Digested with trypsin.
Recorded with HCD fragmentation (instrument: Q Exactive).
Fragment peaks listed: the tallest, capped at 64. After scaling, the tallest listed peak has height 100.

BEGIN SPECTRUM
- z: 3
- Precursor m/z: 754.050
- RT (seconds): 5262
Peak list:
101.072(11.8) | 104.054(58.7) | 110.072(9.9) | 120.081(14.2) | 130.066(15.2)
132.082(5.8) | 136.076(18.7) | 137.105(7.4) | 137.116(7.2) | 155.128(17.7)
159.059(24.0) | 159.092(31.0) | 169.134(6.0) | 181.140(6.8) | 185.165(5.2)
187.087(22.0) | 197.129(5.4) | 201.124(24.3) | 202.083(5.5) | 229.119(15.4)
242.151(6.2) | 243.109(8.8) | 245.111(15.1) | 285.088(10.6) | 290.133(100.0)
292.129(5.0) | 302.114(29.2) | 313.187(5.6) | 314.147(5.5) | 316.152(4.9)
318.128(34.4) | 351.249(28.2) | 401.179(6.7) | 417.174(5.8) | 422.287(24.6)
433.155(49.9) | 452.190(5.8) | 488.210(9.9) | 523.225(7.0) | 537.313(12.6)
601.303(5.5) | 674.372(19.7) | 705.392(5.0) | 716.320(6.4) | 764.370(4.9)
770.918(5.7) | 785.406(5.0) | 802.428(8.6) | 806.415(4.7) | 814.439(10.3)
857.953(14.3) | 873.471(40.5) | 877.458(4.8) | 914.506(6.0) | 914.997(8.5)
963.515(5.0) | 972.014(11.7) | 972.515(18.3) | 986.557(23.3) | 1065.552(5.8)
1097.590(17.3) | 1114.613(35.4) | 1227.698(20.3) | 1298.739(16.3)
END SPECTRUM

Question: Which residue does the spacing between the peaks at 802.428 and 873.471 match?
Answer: Measured gap 71.043 versus residue mass 71.037: a match to alanine (A).

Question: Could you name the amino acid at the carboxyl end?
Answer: Lysine, written K.

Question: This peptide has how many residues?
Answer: The peptide has 20 residues.

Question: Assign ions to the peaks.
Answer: imm(Q) 101.07, imm(M) 104.05, imm(H) 110.07, y1-H2O 137.12, y1 155.13, imm(W) 159.09, internal PV-CO 169.13, internal PV 197.13, internal LS 201.12, internal SN 202.08, internal DL 229.12, internal IQ 242.15, internal NQ 243.11, a2 290.13, internal WD 302.11, internal QAI 313.19, internal NQA 314.15, internal DLS 316.15, b2 318.13, y3 351.25, internal SNQA 401.18, internal SSNQ 417.17, y4 422.29, b3 433.16, internal AQHD 452.19, y5 537.31, y6 674.37, y13-NH3++ 705.39, y14++ 770.92, y7-NH3 785.41, y7 802.43, y15++ 814.44, y16++ 857.95, y8 873.47, y17++ 914.51, y18++ 972.01, y18++ iso1 972.52, y9 986.56, y10-NH3 1097.59, y10 1114.61, y11 1227.70, y12 1298.74

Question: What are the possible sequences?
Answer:
#1 MWDLSSNQAIQIAQHDAPVK(+8): 99%

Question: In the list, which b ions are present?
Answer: b2 and b3.

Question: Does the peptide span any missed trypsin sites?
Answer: None present.

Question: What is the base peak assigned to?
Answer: m/z 290.133 is labelled a2, which refers to the first 2 residues (MW), charge 1+, minus CO.

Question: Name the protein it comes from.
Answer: mRNA export factor RAE1 (RAE1, P78406), residues 112 to 131.